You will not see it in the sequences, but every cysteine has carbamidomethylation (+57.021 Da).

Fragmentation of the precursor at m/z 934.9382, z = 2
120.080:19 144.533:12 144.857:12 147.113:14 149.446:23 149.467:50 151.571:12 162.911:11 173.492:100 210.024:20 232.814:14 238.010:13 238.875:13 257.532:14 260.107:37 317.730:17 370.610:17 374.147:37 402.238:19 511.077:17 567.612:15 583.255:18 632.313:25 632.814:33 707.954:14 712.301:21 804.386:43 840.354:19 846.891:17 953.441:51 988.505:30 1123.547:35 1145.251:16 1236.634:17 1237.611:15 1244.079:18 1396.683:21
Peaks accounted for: [(147.113, "y1+"), (583.255, "y4+"), (712.301, "y5+"), (840.354, "y6+"), (953.441, "y7+"), (1123.547, "y9+"), (1236.634, "y10+"), (260.107, "b2+"), (374.147, "b3+"), (120.080, "imm(F)")]
Sequence: VCNVCLGILQEFCEK
Est. probability: 0.99
Elemental formula: C79H129N21O25S3
Calculated monoisotopic mass: 1867.8631 Da
Mass error: -0.7 ppm
Share of listed intensity explained: 30%
Bond coverage: 9 of 14
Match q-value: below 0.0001
Protein match: tRNA pseudouridine synthase Pus10 (Pus10, Q9D3U0)
Protein positions: 106-120
Neutral mass: 1867.862 Da
Residues whose order the peaks leave open: V1-C2, V4-C5, G7-I8, F12-E14

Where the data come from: The sample material stems from Mus musculus. The proteins had been digested by trypsin. The spectra come from Orbitrap Fusion Lumos, and fragmentation was by HCD.